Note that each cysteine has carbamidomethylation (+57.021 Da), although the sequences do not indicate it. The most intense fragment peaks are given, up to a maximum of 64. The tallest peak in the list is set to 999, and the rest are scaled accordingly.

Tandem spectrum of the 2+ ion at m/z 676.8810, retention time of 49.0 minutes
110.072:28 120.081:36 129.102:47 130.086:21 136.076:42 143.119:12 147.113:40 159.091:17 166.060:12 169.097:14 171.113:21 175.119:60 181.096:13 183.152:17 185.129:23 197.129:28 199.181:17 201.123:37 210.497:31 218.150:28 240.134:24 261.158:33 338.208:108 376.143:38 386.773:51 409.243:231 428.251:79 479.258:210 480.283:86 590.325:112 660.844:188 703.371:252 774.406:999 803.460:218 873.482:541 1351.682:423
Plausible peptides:
#1 [Gln->pyro-Glu]-QLLAAVAGDEVRK, probability 0.99
Calculated mass: 1351.7460 Da; Error: +1.1 ppm; Intensity explained: 58%; Backbone bonds with an ion: 6 of 12; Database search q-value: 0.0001; Measured neutral mass: 1351.747 Da; Order not shown by the fragments: Q1-L3, G8-R12
Explained peaks: 129.102 y1-H2O | 130.086 y1-NH3 | 143.119 int(AV-CO) | 147.113 y1 | 171.113 int(AV) | 185.129 int(LA) | 197.129 a2 | 338.208 b3 | 409.243 b4 | 480.283 b5 | 703.371 y6 | 774.406 y7 | 873.482 y8

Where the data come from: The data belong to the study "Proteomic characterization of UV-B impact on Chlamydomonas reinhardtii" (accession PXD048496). Sampled organism(s): Chlamydomonas reinhardtii. Sample conditions: material: cells, membrane-enriched pellet; treatment: control (UV-B blocked); time: 16 h; medium: High Salt Medium. The proteins underwent trypsin digestion. The instrument in this experiment was Q Exactive HF.